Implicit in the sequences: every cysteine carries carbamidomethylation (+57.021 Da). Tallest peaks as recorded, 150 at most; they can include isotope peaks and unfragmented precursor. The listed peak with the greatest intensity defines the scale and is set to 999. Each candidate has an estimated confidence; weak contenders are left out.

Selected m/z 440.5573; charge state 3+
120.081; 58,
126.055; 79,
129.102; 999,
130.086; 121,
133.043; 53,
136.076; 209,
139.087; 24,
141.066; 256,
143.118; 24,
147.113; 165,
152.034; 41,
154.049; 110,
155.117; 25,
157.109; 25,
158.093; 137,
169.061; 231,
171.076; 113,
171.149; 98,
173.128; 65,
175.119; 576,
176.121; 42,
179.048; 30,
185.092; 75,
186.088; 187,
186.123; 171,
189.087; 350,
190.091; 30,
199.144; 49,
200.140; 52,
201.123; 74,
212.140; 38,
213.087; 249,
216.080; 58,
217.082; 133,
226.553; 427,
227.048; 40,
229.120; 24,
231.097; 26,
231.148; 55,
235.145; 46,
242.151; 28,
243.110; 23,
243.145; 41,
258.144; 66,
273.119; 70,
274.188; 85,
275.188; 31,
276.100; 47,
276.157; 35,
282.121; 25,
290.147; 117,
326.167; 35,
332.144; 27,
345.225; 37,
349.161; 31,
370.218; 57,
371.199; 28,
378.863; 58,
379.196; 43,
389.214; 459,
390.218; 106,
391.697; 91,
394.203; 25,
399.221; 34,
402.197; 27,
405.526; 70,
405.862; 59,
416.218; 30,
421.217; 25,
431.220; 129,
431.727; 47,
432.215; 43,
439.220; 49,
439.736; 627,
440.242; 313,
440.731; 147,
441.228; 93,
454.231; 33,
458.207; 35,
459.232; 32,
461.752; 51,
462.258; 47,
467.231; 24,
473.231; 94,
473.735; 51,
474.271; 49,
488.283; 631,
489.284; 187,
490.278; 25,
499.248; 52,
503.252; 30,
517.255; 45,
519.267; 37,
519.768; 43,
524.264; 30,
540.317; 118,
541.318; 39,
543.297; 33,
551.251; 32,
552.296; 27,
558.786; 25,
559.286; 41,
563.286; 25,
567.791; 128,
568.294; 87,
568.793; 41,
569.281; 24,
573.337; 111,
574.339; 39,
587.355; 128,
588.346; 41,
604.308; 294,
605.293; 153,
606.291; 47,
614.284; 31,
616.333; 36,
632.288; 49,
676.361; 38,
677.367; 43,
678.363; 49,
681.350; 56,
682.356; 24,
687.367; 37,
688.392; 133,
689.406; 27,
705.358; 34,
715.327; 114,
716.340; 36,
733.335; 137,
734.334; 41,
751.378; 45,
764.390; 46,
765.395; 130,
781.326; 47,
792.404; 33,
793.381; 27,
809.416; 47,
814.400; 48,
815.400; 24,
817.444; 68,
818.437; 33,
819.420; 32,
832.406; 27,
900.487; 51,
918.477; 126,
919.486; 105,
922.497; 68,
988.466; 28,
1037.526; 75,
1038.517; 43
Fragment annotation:
y1	147.113
y2	276.157
y5	681.350
y6	809.416
y7	922.497
y7++	461.752
y8	1037.526
y8++	519.267
y9++	567.791
y9+++	378.863
b2	186.088
y1-H2O	129.102
y1-NH3	130.086
y2-H2O	258.144
y9-H2O++	558.786
y9-NH3++	559.286
b2-NH3	169.061
a2	158.093
imm(Y)	136.076
y9+++ isotope	379.196
y7++ isotope	462.258
y8++ isotope	519.768
y9++ isotope	568.294
y9++ 2nd isotope	568.793
y5 isotope	682.356
Match: ANPDLQNKYEK
Match probability: 99%
Close rivals: n/a
Theoretical neutral mass: 1318.6517 Da
Bonds covered: 7 of 10
Protein: Glycoside hydrolase (Ferpe_1204, H9UCP9)
Residues: 65-75
Measured neutral mass: 1318.650 Da
Specificity: one end was not made by the enzyme
Order not fixed by the main ion series: A1-N2, N7-Y9

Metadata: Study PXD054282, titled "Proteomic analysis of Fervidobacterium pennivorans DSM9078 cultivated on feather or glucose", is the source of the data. Sample origin: Fervidobacterium pennivorans DSM 9078. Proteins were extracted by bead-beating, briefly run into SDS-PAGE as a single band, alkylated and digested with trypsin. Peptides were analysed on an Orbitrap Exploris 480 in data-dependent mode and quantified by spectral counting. Sample details: strain: DSM 9078; genome: CP003260. Digest: trypsin. Data were collected on Orbitrap Exploris 480.